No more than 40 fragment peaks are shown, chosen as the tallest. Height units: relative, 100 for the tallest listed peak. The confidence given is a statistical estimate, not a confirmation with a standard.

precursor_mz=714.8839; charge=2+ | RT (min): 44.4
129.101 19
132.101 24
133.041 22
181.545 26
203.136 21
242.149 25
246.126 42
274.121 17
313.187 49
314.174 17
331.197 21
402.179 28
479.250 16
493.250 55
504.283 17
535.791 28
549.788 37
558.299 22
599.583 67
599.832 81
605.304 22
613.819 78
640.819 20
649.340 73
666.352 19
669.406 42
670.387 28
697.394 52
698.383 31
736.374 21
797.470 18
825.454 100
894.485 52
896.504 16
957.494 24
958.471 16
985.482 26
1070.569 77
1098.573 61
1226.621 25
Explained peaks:
132.101	y1
203.136	y2
331.197	y3
697.394	b6
825.454	b7
985.482	b8
493.250	b8++
1098.573	b9
549.788	b9++
1226.621	b10
613.819	b10++
649.340	b11++
313.187	y3-H2O
314.174	y3-NH3
605.304	b10-NH3++
640.819	b11-NH3++
669.406	a6
957.494	a8
1070.569	a9
242.149	int. IQ
246.126	int. C(+57.02)I-CO
274.121	int. C(+57.02)I
402.179	int. IQC(+57.02)
133.041	imm(C(cam))
Sequences that fit:
  KRDSPIQC(+57.02)IQAI (almost certain)
PTMs: carbamidomethylation on C8; Elemental formula: C60H105N19O19S; Precursor mass error: -1.6 ppm; Intensity explained: 67%; Bonds covered: 6 of 11; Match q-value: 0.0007; Protein match: Lactotransferrin (LTF, P02788); Protein positions: 57-68; Precursor neutral mass: 1427.753 Da

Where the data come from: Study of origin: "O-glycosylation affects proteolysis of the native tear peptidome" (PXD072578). The material is from Homo sapiens. Experimental condition: material: tear fluid; extract: endogenous peptides (10 kDa filtrate). No protease was added before measurement. Fragmentation was carried out by HCD, with Orbitrap Eclipse as the instrument.